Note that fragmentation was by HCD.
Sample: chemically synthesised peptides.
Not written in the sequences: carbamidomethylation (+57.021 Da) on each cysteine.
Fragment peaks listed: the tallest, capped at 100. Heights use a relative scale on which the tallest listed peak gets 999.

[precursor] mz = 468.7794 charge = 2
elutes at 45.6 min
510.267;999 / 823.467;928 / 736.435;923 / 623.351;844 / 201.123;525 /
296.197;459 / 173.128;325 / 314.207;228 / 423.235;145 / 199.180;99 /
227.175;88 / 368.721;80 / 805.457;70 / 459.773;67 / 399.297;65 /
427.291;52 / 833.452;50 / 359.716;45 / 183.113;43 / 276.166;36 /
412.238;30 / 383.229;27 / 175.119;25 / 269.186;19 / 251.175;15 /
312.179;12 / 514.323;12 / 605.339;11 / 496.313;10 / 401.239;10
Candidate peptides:
1. ISLLSFTR | secure
Modified residues: none; Mass error: +0.2 ppm; Order taken from the database: none
Fragment assignments: 175.119 (y1+), 276.166 (y2+), 423.235 (y3+), 510.267 (y4+), 623.351 (y5+), 312.179 (y5++), 736.435 (y6+), 368.721 (y6++), 823.467 (y7+), 412.238 (y7++), 201.123 (b2+), 314.207 (b3+), 427.291 (b4+), 514.323 (b5+), 605.339 (y5-H2O+), 359.716 (y6-H2O++), 805.457 (y7-H2O+), 183.113 (b2-H2O+), 296.197 (b3-H2O+), 496.313 (b5-H2O+), 173.128 (a2+), 399.297 (a4+), 459.773 (parent-H2O++), 199.180 (LL-CO internal), 227.175 (LL internal), 401.239 (SLLS internal)